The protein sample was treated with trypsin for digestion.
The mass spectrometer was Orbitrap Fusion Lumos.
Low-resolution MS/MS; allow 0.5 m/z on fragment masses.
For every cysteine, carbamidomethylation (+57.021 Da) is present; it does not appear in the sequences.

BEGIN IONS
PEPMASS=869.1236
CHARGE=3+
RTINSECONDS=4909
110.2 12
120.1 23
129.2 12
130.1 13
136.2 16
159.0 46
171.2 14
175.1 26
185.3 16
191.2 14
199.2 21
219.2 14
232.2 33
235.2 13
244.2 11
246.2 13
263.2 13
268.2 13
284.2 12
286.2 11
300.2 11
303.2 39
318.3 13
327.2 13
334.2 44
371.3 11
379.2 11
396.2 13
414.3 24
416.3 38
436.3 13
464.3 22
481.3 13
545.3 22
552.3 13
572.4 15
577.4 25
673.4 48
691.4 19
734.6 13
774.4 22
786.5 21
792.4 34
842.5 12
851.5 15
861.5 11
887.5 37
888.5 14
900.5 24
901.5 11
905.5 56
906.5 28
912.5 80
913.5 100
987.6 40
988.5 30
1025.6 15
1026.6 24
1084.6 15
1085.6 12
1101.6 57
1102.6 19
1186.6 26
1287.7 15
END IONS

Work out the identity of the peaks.
| m/z | ion |
|---|---|
| 175.1 | y1 |
| 232.2 | y2 |
| 303.2 | y3 |
| 416.3 | y4 |
| 545.3 | y5 |
| 673.4 | y6 |
| 786.5 | y7 |
| 900.5 | y8 |
| 987.6 | y9 |
| 1101.6 | y10 |
| 1287.7 | y11 |
| 327.2 | b4 |
| 464.3 | b5 |
| 577.4 | b6 |
| 691.4 | b7 |
| 792.4 | b8 |
| 905.5 | b9 |
| 552.3 | b11++ |
| 1084.6 | y10-NH3 |
| 774.4 | b8-H2O |
| 887.5 | b9-H2O |
| 436.3 | a5 |
| 110.2 | Imm-H |
| 159.0 | Imm-W |
| 901.5 | y8 isotope |
| 906.5 | b9 isotope |
| 988.5 | y9 isotope |
| 1085.6 | y10-NH3 isotope |
| 1102.6 | y10 isotope |

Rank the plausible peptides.
AALAHLNTLPTSQWNSNIQELAGR (confidence 0.99)